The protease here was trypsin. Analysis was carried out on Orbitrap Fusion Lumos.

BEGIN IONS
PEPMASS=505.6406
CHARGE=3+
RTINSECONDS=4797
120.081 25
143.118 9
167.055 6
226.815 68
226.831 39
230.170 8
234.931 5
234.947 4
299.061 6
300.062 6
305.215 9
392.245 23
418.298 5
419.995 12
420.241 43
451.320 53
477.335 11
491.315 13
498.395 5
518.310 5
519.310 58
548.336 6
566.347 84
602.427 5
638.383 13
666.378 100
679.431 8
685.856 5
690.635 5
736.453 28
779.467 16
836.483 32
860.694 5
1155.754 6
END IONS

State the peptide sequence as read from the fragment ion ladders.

The precursor sits at m/z 505.6406 with charge 3+, so the neutral mass is 1513.900 Da.

y series, read from the C-terminus, starting from water plus a proton (19.018):
y1 451.320: +432.302 = K(+304.21)
y2 566.347: +115.027 = D
y3 679.431: +113.084 = L/I
y4 736.453: +57.022 = G
How far from the last y ion to MH+? 778.45 = a gap that this step does not resolve

b ladder (N-terminus first), start = proton (1.007):
b1 420.241: +419.234 = D with the terminal +304.21
b2 519.310: +99.069 = V
b3 666.378: +147.068 = F
b4 779.467: +113.089 = L/I
b5 836.483: +57.016 = G
Whole peptide (MH+, less water) minus the last b ion: 660.41 = a gap that this step does not resolve

Peptide matched to the spectrum: [+304.2071]-DVFLGLDK[+304.2071], computed mass 1513.900 Da. The mass differences alone cannot distinguish L from I.

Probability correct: 99%
Explained peaks: 120.081 [imm F] | 305.215 [cleaved tag] | 392.245 [a1+] | 420.241 [b1+] | 451.320 [y1+] | 491.315 [a2+] | 519.310 [b2+] | 548.336 [y7++] | 566.347 [y2+] | 638.383 [a3+] | 666.378 [b3+] | 679.431 [y3+] | 736.453 [y4+] | 779.467 [b4+] | 836.483 [b5+]